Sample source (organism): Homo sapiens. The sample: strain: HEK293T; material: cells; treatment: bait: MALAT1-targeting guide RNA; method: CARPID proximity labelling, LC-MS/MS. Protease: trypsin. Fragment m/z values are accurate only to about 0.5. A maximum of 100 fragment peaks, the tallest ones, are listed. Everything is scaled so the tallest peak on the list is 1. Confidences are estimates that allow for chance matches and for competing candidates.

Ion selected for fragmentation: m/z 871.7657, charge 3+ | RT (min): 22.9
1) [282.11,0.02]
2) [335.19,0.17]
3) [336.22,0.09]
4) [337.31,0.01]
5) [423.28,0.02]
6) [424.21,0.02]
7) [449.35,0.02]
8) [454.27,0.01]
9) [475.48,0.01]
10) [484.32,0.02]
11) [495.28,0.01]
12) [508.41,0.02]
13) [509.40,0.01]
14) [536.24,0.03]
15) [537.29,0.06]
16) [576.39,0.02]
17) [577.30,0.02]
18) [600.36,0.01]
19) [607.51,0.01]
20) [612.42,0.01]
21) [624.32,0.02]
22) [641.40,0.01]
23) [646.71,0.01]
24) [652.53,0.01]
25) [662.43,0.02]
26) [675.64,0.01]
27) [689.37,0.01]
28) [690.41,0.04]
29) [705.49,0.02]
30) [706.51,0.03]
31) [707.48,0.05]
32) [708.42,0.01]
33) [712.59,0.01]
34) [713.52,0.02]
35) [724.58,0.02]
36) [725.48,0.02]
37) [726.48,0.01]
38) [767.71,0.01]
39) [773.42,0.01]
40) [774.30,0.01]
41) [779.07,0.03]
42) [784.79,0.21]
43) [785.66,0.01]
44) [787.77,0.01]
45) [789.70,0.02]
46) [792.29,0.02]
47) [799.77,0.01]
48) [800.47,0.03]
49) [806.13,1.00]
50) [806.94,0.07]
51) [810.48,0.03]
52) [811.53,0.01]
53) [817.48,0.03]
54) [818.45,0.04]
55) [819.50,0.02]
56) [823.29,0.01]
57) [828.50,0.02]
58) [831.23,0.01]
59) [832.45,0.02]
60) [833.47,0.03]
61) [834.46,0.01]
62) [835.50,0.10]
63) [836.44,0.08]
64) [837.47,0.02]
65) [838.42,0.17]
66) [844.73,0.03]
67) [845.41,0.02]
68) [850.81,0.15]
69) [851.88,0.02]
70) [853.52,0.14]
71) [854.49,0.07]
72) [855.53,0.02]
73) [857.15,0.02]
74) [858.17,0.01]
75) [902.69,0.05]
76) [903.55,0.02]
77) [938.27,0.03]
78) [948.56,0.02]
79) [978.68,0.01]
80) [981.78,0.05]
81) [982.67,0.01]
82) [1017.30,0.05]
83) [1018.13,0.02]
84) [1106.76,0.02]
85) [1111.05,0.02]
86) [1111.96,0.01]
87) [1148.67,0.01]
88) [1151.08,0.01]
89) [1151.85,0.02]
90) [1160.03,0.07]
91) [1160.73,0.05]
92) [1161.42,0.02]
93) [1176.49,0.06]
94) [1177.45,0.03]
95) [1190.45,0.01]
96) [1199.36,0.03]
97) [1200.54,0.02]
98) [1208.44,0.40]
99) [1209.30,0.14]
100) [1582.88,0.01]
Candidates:
1) TPPPSTASAPAAVNSSASADKPLSNM[+15.9949]K (0.98)
Molecular formula: C109H181N31O41S | Theoretical neutral mass: 2612.2752 Da | Mass error: +0.0 ppm | Matched intensity: 43% | Cleavages seen: 9 of 26 | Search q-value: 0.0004 | Protein match: Poly [ADP-ribose] polymerase 1 (PARP1, P09874) | Protein positions: 368-394 | Precursor neutral mass: 2612.275 Da | Termini: one end was not made by the enzyme | Order not shown by the fragments: P3-T6, A12-K21, P22-K27
Peak identities: y(6) (705.49), y(16)^2 (818.45), y(17)^2 (853.52), y(18)^2 (902.69), y(19)^2 (938.27), y(20)^2 (981.78), y(21)^2 (1017.30), y(25)^2 (1208.44), y(25)^3 (806.13), y(26)^3 (838.42), b(9) (810.48), b(9) isotope (811.53)